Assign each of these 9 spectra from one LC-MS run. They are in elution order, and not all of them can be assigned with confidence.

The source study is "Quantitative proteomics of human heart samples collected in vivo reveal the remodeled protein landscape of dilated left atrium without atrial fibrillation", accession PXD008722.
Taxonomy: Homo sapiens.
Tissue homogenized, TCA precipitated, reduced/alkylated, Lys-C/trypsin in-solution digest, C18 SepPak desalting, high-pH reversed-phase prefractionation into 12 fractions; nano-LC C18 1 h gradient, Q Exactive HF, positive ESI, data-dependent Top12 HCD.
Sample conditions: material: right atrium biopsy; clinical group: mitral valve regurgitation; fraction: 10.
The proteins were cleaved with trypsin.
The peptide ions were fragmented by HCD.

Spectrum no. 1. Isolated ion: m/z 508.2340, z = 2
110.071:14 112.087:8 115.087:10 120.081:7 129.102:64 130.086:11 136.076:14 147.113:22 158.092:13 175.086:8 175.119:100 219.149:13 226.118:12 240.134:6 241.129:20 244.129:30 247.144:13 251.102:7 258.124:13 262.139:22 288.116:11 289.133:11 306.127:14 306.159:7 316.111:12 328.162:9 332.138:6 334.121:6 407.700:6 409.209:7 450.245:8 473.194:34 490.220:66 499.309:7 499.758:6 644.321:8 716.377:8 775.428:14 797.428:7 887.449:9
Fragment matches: none made
ID: none found
Measured neutral mass: 1014.453 Da

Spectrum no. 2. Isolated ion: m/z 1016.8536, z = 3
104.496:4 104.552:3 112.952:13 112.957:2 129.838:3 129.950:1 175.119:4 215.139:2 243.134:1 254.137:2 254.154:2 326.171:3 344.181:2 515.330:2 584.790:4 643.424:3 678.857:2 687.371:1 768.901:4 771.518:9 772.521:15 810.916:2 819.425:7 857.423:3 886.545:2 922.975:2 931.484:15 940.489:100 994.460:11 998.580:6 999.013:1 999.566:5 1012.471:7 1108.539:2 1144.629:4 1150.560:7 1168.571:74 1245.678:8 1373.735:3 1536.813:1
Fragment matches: none made
ID: unassigned
Measured neutral mass: 3047.539 Da

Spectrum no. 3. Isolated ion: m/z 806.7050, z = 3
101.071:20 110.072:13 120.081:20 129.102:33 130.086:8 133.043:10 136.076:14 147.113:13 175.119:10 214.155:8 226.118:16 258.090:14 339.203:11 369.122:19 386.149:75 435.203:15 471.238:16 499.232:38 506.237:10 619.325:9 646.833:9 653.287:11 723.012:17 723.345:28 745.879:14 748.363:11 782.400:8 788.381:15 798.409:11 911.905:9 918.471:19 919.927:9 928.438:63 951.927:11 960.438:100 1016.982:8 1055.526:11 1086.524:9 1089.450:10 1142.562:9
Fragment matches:
147.113	y1
435.203	y3
506.237	y4
619.325	y5
748.363	y6
918.471	y8
1055.526	y9
1142.562	y10
911.905	y17^2+
960.438	y18^2+
1016.982	y19^2+
258.090	b2
386.149	b3
499.232	b4
129.102	y1-H2O
130.086	y1-NH3
928.438	y18-CH4SO^2+
951.927	y18-NH3^2+
369.122	b3-NH3
133.043	a1
471.238	a4
226.118	int(PQ)
339.203	int(PQL)
101.071	imm. Q
110.072	imm. H
136.076	imm. Y
ID: C[Carbamidomethyl]PQLPGGGAQM[Oxidation]YSHGIELAC[Carbamidomethyl]QK, 0.99
Measured neutral mass: 2417.093 Da; Order taken from the database: C1-P2, G6-Y12, G15-I16, C20-Q21

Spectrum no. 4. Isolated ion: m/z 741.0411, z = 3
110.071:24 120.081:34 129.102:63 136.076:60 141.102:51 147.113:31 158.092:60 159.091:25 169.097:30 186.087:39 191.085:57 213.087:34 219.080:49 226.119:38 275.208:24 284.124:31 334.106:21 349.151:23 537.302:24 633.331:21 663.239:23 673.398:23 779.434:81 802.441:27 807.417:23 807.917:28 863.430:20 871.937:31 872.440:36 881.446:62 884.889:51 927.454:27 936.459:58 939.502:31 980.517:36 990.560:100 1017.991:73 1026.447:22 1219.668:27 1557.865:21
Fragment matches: none made
ID: no confident match
Measured neutral mass: 2220.101 Da

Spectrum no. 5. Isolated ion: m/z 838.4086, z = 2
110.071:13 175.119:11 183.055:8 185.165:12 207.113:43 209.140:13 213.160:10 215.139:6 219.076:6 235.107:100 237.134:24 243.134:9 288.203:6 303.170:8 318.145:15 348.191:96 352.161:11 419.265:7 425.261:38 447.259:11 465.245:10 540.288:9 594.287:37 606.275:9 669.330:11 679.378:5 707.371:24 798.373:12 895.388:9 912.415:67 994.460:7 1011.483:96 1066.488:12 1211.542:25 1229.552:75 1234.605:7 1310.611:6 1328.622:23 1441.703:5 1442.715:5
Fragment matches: none made
ID: not identified
Measured neutral mass: 1674.803 Da

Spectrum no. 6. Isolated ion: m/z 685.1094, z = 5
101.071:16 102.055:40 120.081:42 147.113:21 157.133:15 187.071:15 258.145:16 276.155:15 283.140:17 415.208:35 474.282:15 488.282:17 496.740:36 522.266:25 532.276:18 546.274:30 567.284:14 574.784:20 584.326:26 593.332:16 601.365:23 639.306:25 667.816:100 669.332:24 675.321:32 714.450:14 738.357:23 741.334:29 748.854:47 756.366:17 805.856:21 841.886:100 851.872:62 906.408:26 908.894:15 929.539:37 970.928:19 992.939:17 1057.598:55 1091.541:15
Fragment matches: none made
ID: no peptide assigned
Measured neutral mass: 3420.511 Da

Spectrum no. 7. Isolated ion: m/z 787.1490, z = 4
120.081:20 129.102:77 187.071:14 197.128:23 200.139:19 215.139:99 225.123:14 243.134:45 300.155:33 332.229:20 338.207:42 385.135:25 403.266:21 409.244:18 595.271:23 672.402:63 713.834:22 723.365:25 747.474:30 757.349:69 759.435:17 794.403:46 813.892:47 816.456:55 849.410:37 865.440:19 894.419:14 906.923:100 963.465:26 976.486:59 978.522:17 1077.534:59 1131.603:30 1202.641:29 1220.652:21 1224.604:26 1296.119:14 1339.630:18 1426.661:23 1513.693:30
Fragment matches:
332.229	y3
403.266	y4
672.402	y7
759.435	y8
816.456	y9
976.486	y10
1077.534	y11
1224.604	y12
1339.630	y13
1426.661	y14
713.834	y14^2+
1513.693	y15
757.349	y15^2+
813.892	y16^2+
849.410	y17^2+
906.923	y18^2+
963.465	y19^2+
1296.119	y26^2+
243.134	b2
1220.652	b12
129.102	y1-H2O
225.123	b2-H2O
338.207	b3-H2O
409.244	b4-H2O
747.474	b7-H2O
1131.603	b11-H2O
1202.641	b12-H2O
215.139	a2
187.071	int(DA)
200.139	int(AK)
300.155	int(DAI)
385.135	int(GPDD)
595.271	int(PIGPDD)
120.081	imm. F
ID: ELLAKPIGPDDAIDALSSDFTC[Carbamidomethyl]GSPTAAGKK, 0.99
Measured neutral mass: 3144.567 Da; Order taken from the database: E1-L2, L3-K5, P6-A12, P25-A27, G29-K31

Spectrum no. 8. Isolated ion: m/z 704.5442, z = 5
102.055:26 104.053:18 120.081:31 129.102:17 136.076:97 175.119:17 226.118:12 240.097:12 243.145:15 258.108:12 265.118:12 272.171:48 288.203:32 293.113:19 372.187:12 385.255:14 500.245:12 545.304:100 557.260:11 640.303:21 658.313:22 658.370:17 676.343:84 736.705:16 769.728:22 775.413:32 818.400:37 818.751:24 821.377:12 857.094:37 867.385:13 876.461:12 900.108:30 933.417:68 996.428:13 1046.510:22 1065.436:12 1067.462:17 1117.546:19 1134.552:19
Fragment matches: none made
ID: unassigned
Measured neutral mass: 3517.685 Da
A peptide near this m/z would explain some peaks: EQLGEFYEALDC[Carbamidomethyl]LC[Carbamidomethyl]IPR [z=3] - y1 175.119, b2 258.108, y2 272.171, y3 385.255, b5 557.260, y5 658.370, y6 818.400, b7 867.385, b8 996.428, y8 1046.510, b9 1067.462, y9 1117.546

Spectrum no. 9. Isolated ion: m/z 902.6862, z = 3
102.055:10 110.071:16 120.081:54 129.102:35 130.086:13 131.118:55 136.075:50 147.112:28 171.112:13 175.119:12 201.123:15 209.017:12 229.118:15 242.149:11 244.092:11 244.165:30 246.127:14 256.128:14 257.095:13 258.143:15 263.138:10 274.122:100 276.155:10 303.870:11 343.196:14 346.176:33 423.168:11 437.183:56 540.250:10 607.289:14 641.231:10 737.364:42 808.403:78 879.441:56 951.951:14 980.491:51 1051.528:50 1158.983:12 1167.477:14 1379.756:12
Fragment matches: none made
ID: no peptide assigned
Measured neutral mass: 2705.037 Da